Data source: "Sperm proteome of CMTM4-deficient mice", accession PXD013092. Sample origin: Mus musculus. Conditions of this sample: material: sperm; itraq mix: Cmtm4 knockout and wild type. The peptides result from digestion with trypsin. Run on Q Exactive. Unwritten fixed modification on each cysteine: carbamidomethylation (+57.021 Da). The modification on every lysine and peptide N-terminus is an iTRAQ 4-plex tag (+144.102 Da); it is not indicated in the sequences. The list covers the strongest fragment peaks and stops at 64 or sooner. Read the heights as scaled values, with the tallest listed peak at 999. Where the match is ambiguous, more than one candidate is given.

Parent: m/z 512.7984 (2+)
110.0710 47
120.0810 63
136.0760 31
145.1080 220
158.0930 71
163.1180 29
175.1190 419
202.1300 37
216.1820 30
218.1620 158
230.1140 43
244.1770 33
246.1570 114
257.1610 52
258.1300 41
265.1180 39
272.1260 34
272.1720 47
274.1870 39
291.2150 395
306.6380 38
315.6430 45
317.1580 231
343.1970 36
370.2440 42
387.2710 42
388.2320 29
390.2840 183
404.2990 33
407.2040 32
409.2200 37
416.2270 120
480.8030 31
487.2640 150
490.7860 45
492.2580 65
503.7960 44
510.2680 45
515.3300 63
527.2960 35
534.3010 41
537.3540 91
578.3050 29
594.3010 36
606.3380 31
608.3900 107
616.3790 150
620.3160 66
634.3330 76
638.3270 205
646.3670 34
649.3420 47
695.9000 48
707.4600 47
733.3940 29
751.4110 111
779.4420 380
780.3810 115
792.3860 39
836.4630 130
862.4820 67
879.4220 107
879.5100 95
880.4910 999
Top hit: TYTQLVR
Confidence: 99%
Modifications: only the fixed ones
Precursor mass error: -1.2 ppm
Matched intensity: 38%
Backbone bonds with an ion: 6 of 6
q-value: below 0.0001
Precursor neutral mass: 1023.582 Da
Interpreted peaks:
imm(Y): 136.0760
intact tag: 145.1080
y(1)-NH3+: 158.0930
y(1)+: 175.1190
a(1)+: 218.1620
b(1)+: 246.1570
y(2)-NH3+: 257.1610
y(2)+: 274.1870
TQL internal: 343.1970
y(3)-NH3+: 370.2440
y(3)+: 387.2710
b(2)+: 409.2200
b(3)-H2O+: 492.2580
parent-H2O++: 503.7960
b(3)+: 510.2680
y(4)+: 515.3300
y(5)+: 616.3790
b(4)-H2O+: 620.3160
b(4)+: 638.3270
b(5)-H2O+: 733.3940
b(5)+: 751.4110
y(6)+: 779.4420